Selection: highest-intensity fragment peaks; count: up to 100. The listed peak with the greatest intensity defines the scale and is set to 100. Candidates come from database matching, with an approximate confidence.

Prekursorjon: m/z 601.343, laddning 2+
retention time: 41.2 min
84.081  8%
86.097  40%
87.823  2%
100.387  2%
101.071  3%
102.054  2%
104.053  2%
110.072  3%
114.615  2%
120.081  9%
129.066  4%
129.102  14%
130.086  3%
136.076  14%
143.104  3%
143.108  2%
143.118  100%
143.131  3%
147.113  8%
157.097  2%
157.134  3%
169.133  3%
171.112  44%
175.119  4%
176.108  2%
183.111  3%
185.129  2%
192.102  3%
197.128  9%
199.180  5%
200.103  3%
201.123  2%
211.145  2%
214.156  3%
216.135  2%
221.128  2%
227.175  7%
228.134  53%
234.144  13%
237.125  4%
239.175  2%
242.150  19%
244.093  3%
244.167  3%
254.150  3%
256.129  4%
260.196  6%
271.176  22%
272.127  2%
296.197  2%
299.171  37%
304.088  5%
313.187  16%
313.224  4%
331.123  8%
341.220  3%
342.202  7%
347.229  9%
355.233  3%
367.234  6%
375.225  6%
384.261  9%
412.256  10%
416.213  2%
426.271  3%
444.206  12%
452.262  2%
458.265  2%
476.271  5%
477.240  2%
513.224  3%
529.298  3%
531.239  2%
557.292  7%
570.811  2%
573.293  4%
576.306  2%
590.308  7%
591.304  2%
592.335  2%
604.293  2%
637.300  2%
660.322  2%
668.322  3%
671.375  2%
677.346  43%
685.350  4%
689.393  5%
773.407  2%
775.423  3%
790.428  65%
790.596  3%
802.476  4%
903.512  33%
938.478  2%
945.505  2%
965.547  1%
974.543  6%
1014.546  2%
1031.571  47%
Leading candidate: AVGAIISNEISK
Match probability: 0.99
Modified residues: none
Explained intensity: 77%
Cleavages seen: 10 of 11
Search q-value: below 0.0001
Neutral mass: 1200.671 Da
Ions assigned: imm. K-NH3 84.081 | imm. L/I 86.097 | internal-GA-CO 101.071 | imm. E 102.054 | internal-GA 129.066 | y1-H2O 129.102 | y1-NH3 130.086 | a2 143.118 | y1 147.113 | internal-VG 157.097 | internal-AI-CO 157.134 | b2 171.112 | internal-IS-H2O 183.111 | internal-AI 185.129 | internal-II-CO 199.180 | internal-IS 201.123 | y2-H2O 216.135 | internal-II 227.175 | b3 228.134 | y2 234.144 | internal-GAI 242.150 | internal-NE 244.093 | a4 271.176 | b4 299.171 | internal-SNE 331.123 | internal-VGAI 341.220 | y3 347.229 | internal-GAII 355.233 | a5 384.261 | b5 412.256 | internal-ISNE 444.206 | y8^2 452.262 | y4-H2O 458.265 | y4 476.271 | y5 590.308 | p-H2O^2 592.335 | y6-NH3 660.322 | y6 677.346 | y7-NH3 773.407 | y7 790.428 | y8 903.512 | y9 974.543 | y10-NH3 1014.546 | y10 1031.571

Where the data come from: The origin of the sample is Maribacter sp. MAR_2009_72. Conditions of this sample: strain: MAR_2009_72 (DSM 29384); material: cells; medium: HaHa_100V with 0.3 g/L casamino acids; treatment: galactose; dose: 2 g/L; time: harvest at OD600 0.25. The proteins had been digested by trypsin. The instrument was Q Exactive HF, and the fragmentation method was HCD.